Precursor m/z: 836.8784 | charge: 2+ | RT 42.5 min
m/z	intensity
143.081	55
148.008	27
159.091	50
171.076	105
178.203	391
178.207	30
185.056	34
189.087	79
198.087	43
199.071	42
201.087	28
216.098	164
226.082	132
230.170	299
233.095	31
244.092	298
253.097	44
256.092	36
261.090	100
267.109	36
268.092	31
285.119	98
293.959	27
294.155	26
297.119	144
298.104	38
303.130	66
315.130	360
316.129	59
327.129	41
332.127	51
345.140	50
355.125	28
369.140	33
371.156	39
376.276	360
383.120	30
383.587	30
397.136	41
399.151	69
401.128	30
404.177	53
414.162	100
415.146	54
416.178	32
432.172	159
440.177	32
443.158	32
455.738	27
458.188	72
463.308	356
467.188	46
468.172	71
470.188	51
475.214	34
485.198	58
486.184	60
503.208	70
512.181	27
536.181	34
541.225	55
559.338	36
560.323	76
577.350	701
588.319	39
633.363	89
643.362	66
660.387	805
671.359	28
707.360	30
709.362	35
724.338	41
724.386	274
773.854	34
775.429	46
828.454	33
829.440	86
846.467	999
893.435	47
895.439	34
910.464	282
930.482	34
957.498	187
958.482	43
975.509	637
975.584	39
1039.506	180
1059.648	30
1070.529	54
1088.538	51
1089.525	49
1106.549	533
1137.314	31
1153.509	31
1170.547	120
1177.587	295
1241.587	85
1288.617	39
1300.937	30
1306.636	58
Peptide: STNEAMEWM(+15.99)NSK(+229.16) [0.99]
Calculated mass: 1671.7435 Da | Matched intensity: 69% | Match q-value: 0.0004 | Species: Mus musculus
Peak labels:
m/z 159.091: Imm-W
m/z 171.076: b2-H2O
m/z 189.087: b2
m/z 230.170: intact tag
m/z 285.119: b3-H2O
m/z 297.119: int NEA-H2O
m/z 303.130: b3
m/z 315.130: int NEA
m/z 327.129: int TNE-H2O
m/z 332.127: int EAM
m/z 345.140: int TNE
m/z 376.276: y1
m/z 404.177: a4
m/z 414.162: b4-H2O
m/z 415.146: b4-NH3
m/z 416.178: int TNEA
m/z 432.172: b4
m/z 463.308: y2
m/z 475.214: a5
m/z 485.198: b5-H2O
m/z 486.184: b5-NH3
m/z 503.208: b5
m/z 559.338: y3-H2O
m/z 560.323: y3-NH3
m/z 577.350: y3
m/z 660.387: y4-CH4SO
m/z 707.360: y4-NH3
m/z 724.386: y4
m/z 846.467: y5-CH4SO
m/z 893.435: y5-NH3
m/z 910.464: y5
m/z 975.509: y6-CH4SO
m/z 1039.506: y6
m/z 1106.549: y7-CH4SO
m/z 1170.547: y7
m/z 1177.587: y8-CH4SO
m/z 1241.587: y8
m/z 1306.636: y9-CH4SO

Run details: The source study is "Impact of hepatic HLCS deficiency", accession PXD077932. The material is from Mus musculus. Conditions of this sample: run type: fraction series; material: liver; genotype: Hlcs floxed; time: 24 h fasted; tmt mix: eGFP-injected control and iCre-injected Hlcs liver knockout; fraction: 9. Proteolytic enzyme: trypsin. Instrument: Orbitrap Fusion Lumos (fragmentation by HCD).